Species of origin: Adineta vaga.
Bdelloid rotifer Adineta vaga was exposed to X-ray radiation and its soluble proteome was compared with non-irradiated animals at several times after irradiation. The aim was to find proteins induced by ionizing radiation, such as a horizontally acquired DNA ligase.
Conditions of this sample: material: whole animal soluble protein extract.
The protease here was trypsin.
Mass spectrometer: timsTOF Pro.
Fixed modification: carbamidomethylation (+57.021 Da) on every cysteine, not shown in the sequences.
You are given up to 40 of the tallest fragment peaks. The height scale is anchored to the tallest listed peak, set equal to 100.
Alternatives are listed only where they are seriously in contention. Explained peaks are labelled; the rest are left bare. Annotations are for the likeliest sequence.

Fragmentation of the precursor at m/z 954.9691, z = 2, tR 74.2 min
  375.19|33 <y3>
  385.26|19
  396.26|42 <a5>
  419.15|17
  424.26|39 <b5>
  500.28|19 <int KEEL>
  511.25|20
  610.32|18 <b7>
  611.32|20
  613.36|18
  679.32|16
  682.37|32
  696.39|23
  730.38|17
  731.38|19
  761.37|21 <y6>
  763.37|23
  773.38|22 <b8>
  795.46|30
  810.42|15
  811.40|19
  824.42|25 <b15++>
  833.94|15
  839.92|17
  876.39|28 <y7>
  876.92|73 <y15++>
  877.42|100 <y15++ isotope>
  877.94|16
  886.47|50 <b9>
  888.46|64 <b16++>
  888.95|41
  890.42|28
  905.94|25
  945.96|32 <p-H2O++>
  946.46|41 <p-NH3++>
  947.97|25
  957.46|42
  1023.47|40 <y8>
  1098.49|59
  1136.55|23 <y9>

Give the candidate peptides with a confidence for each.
{"VGPGLGEYIFDKEELQD": "99%"}

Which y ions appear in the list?
y3, y6, y7, y8, y9 and y15.

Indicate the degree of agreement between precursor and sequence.
The theoretical value, m/z 954.9649, yields a relative error of +4.4 ppm.

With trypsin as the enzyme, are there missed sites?
missed=1; after K12.

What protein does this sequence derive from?
Ferritin (EDS130_LOCUS8341, A0A813X810, Adineta ricciae), residues 179 to 195; the same sequence is also encoded elsewhere (other genes: 2).